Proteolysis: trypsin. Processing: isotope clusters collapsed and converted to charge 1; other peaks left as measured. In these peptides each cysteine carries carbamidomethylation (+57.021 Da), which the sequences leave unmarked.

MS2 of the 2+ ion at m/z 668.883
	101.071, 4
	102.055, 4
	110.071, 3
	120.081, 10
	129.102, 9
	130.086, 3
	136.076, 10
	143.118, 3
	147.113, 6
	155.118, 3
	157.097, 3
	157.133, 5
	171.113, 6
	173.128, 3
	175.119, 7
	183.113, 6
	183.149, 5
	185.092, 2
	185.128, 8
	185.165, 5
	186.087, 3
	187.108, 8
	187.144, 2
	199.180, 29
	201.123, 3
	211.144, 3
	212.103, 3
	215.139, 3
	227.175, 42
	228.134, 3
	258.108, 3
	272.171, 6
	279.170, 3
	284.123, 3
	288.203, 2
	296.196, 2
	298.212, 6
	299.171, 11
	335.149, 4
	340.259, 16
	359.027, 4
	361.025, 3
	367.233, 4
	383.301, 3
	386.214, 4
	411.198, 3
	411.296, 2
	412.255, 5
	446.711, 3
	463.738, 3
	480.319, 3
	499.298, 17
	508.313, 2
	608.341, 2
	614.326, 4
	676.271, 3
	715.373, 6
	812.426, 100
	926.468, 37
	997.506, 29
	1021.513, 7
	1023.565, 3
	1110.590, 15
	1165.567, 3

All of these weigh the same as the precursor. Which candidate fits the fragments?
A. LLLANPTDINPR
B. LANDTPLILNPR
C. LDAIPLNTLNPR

It is A, LLLANPTDINPR.

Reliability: high
Peak annotations:
157.13	LA-CO internal
175.12	y1
185.13	LA internal
186.09	AN internal
199.18	a2
212.10	NP internal
227.18	b2
228.13	IN internal
272.17	y2
298.21	LLA internal
299.17	LAN internal
340.26	b3
383.30	a4
386.21	y3
411.30	b4
412.26	LLAN internal
463.74	y8^2
499.30	y4
508.31	b5-NH3
614.33	y5
715.37	y6
812.43	y7
926.47	y8
997.51	y9
1110.59	y10